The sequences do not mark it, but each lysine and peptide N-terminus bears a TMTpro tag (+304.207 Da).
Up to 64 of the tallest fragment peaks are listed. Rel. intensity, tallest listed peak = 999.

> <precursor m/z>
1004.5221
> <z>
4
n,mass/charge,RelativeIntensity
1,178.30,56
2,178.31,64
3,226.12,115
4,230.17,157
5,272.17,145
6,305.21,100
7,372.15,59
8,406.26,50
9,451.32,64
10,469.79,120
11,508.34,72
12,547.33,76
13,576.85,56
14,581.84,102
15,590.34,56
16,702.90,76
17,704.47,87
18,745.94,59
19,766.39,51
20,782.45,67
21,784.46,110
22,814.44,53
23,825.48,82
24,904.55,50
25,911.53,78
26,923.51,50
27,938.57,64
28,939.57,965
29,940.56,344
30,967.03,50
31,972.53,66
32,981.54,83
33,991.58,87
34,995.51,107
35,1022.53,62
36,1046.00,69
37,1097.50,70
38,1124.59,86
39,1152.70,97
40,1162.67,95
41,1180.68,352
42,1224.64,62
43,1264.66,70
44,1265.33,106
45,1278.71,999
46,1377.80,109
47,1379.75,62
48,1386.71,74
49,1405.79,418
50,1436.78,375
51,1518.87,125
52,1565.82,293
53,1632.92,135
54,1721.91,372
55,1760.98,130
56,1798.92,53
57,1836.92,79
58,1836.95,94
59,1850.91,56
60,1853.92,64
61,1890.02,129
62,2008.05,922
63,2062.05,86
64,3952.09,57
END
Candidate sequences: {"SKDPGSPQLNQEAM[+15.9949]ADGVEGTPW[+3.9949]SAEKPR": 0.90}
Chemical formula: C153[13C]21H279N41[15N]6O58S
Calculated mass: 4014.0574 Da
Precursor error: +0.5 ppm
Species: Mus musculus
Measured neutral mass: 4014.059 Da
Explained peaks: 1278.71 is y8 | 939.57 is b3 | 1405.79 is b8 | 1436.78 is y10 | 1721.91 is y13 | 1180.68 is b6 | 1565.82 is y11 | 272.17 is y2 | 1632.92 is b10 | 1760.98 is b11 | 1890.02 is b12 | 1518.87 is b9 | 226.12 is internal-PQ | 1377.80 is a8 | 581.84 is b6-H2O(2+) | 305.21 is tag ion | 1162.67 is b6-H2O | 1836.95 is y14 | 704.47 is y3 | 991.58 is y6 | 2062.05 is y17-CH4SO | 547.33 is b5(2+) | 1379.75 is y9 | 372.15 is internal-NQE | 904.55 is y5

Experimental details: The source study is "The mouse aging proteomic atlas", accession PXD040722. Sample species: Mus musculus. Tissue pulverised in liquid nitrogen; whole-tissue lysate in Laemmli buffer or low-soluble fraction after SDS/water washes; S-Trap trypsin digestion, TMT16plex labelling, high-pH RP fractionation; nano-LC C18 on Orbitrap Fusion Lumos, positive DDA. Sample details: strain: C57BL/6J; genotype: wild type; mixed in run: ages 6, 15, 24 and 30 months. Protein cleavage by trypsin. Analysis was carried out on Orbitrap Fusion Lumos.